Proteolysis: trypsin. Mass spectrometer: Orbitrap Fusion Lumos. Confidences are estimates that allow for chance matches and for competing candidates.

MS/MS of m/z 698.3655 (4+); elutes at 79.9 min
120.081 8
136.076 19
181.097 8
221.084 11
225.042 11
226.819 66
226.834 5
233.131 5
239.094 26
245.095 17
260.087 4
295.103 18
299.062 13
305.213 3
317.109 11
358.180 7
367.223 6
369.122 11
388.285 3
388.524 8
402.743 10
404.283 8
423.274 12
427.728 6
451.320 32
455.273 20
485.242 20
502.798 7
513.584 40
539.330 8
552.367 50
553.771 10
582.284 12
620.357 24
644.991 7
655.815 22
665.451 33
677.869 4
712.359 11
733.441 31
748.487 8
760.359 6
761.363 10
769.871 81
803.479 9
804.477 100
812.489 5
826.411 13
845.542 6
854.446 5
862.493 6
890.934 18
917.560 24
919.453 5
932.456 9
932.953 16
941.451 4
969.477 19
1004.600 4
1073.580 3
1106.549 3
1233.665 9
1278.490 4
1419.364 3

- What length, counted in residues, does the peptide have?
  Peptide length = 18 residues.

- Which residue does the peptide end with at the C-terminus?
  Lysine, symbol K.

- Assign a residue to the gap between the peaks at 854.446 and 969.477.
  Difference 115.031, in line with aspartate (D) (residue mass 115.027).

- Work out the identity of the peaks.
  451.320: y1
552.367: y2
665.451: y3
812.489: y4
455.273: y5(2+)
854.446: b4
427.728: b4(2+)
969.477: b5
485.242: b5(2+)
553.771: b6(2+)
582.284: b7(2+)
388.524: b7(3+)
655.815: b8(2+)
712.359: b9(2+)
769.871: b10(2+)
513.584: b10(3+)
826.411: b11(2+)
890.934: b12(2+)
941.451: b13(2+)
748.487: y4-CH4SO
845.542: y5-CH4SO
423.274: y5-CH4SO(2+)
761.363: b10-NH3(2+)
932.456: b13-H2O(2+)
932.953: b13-NH3(2+)
245.095: int PM(ox)
358.180: int PM(ox)L
120.081: imm. F
305.213: intact tag

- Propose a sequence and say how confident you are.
  1. (tmtpro)-RFMDDHGFLDIETPM(ox)LTK(tmtpro), confident

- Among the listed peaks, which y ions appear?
  y1, y2, y3, y4 and y5.